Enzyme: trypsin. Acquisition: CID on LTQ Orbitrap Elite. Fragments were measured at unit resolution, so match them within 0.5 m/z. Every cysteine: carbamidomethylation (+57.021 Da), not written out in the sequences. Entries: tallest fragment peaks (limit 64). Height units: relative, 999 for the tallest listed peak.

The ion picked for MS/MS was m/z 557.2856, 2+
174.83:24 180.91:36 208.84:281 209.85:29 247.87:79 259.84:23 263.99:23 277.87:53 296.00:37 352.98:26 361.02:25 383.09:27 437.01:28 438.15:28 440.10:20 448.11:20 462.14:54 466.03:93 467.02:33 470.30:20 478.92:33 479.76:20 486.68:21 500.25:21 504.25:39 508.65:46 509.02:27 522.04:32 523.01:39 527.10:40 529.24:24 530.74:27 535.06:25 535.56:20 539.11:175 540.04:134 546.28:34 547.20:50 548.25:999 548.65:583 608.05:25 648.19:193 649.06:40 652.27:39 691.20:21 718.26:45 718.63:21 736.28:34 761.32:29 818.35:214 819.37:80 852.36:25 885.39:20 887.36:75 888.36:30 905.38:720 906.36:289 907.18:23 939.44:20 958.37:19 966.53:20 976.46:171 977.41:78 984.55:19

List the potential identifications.
#1 HASGIGETSVR (0.99)

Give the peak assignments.
precursor-H2O 2+	548.25
y9	905.38
y9 13C	906.36
b2	208.84
y8	818.35
y6	648.19
y10	976.46
b5	466.03
y8 13C	819.37
y10 13C	977.41
y9-H2O	887.36
y4	462.14
b3-H2O	277.87
y6 13C	649.06
b7	652.27
b6	523.01
b3	296.00
a2	180.91
b5 13C	467.02
y7	761.32
b4	352.98
y3	361.02
b5-H2O	448.11
b10	939.44
y10-H2O	958.37